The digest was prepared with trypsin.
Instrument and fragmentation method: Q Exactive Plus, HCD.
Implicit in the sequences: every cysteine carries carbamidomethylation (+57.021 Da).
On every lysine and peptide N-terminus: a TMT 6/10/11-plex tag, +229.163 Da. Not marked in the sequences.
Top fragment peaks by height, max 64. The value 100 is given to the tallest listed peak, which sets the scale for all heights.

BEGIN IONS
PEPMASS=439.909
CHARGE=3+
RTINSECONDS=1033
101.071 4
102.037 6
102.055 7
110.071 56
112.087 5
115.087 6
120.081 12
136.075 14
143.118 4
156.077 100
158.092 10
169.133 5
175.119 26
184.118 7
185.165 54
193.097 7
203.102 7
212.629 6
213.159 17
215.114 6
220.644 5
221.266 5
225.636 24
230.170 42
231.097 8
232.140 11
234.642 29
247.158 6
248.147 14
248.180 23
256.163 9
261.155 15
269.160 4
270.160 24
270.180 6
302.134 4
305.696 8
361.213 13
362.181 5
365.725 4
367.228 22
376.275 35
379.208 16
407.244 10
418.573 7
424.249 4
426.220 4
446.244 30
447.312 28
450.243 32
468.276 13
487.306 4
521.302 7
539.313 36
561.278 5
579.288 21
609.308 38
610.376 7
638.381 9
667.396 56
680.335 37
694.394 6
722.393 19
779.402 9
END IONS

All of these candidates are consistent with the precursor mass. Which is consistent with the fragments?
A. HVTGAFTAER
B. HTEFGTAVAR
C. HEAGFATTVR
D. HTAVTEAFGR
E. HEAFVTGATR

Best fit: D
Matched b and y ions: 3 for A, 5 for B, 4 for C, 14 for D and 3 for E.

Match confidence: 0.99
Marked peaks: imm H at 110.071 | cleaved tag at 230.170 | y6 at 680.335 | b3 at 539.313 | y4 at 450.243 | b2²⁺ at 234.642 | y1 at 175.119 | b2-H2O²⁺ at 225.636 | b3²⁺ at 270.160 | b1 at 367.228 | y5 at 579.288 | y3 at 379.208 | b3-H2O²⁺ at 261.155 | b2 at 468.276 | b5-H2O²⁺ at 361.213 | imm F at 120.081 | y2 at 232.140 | y1-NH3 at 158.092 | y7 at 779.402 | b4 at 638.381 | int. TE at 231.097 | int. TE-CO at 203.102 | b3-H2O at 521.302 | b1²⁺ at 184.118 | imm E at 102.055 | y2-NH3 at 215.114 | imm R-NH3 at 112.087 | y3-NH3 at 362.181 | y5-H2O at 561.278 | int. TEA at 302.134